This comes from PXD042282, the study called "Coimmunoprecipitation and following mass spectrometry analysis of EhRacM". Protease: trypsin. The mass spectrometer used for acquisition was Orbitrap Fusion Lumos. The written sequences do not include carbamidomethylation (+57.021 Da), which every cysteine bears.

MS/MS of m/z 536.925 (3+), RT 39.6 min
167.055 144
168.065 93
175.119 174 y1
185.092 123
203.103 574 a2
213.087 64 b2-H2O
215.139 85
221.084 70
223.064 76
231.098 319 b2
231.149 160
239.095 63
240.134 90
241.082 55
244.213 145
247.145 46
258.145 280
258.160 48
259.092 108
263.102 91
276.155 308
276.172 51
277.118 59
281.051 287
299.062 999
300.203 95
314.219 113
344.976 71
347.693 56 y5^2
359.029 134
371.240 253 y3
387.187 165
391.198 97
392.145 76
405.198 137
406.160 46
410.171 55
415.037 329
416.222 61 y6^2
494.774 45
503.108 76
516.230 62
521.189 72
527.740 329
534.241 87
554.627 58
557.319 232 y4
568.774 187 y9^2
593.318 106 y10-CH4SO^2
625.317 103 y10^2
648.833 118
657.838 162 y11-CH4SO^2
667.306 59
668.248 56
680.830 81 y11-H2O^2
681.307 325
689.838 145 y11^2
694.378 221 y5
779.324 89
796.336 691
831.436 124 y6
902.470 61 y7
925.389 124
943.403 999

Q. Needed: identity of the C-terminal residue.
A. R, arginine.

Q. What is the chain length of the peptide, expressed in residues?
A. 13 amino acid residues.

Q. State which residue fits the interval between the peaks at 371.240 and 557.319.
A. The two peaks differ by 186.079; this matches tryptophan (W), residue mass 186.079.

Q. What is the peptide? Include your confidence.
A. TEELSM(ox)AHHWPVR (confidence 99%)
Probable second peptide in the scan: KFDFEEEK, charge 2, m/z 536.25; its peaks: y2 (276.155), b2 (276.172), b3 (391.198), y3 (405.198), y4 (534.241), b5 (667.306), y5 (681.307), y6 (796.336), b7 (925.389), y7 (943.403)